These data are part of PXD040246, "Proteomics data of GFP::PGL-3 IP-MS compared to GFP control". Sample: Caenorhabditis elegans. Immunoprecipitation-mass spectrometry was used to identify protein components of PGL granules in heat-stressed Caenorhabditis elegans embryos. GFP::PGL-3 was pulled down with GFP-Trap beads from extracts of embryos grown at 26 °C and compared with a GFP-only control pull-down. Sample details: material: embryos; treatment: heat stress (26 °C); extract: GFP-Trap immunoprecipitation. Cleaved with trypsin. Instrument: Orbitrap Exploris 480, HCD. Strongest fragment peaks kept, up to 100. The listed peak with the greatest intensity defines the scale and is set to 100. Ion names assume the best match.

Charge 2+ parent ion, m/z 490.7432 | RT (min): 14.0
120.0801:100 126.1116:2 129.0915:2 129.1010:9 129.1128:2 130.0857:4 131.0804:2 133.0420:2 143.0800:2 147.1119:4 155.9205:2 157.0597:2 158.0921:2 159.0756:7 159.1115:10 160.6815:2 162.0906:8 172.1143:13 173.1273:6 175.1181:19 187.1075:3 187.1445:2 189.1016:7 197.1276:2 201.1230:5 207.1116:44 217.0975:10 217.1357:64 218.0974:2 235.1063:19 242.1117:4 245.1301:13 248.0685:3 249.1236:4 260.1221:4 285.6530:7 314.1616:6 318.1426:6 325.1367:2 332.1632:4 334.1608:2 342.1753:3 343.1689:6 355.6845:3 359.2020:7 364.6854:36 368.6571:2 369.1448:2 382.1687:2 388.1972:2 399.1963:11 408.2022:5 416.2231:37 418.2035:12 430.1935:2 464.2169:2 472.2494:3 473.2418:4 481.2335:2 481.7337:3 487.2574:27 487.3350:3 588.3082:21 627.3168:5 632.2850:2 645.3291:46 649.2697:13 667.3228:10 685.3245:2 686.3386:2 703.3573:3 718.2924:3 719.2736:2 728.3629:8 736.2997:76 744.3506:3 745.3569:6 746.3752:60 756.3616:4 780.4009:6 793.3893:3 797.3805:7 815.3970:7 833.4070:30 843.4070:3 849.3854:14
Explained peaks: 120.0801 is Imm-F, 129.1128 is Imm-R, 131.0804 is internal TG-CO, 158.0921 is y1-NH3, 159.0756 is internal TG, 175.1181 is y1, 207.1116 is a2, 217.0975 is b2-H2O, 235.1063 is b2, 242.1117 is internal GPS, 260.1221 is internal TGT, 285.6530 is y6-H2O^2, 314.1616 is y7-H2O^2, 318.1426 is b3-H2O, 342.1753 is y3-NH3, 359.2020 is y3, 364.6854 is y8-H2O^2, 399.1963 is y4-NH3, 408.2022 is y9-H2O^2, 416.2231 is y4, 481.7337 is p-H2O^2, 487.2574 is y5, 588.3082 is y6, 627.3168 is y7-H2O, 645.3291 is y7, 728.3629 is y8-H2O, 746.3752 is y8, 815.3970 is y9-H2O, 833.4070 is y9
Peptide candidates:
  FSTGTAGPSR (confidence 0.99)
Mods: none | Molecular formula: C41H65N13O15 | Calculated mass: 979.4723 Da | Bonds covered: 8 of 9 | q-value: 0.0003 | Organism: Caenorhabditis elegans | Measured neutral mass: 979.472 Da | Order not fixed by the main ion series: P8-S9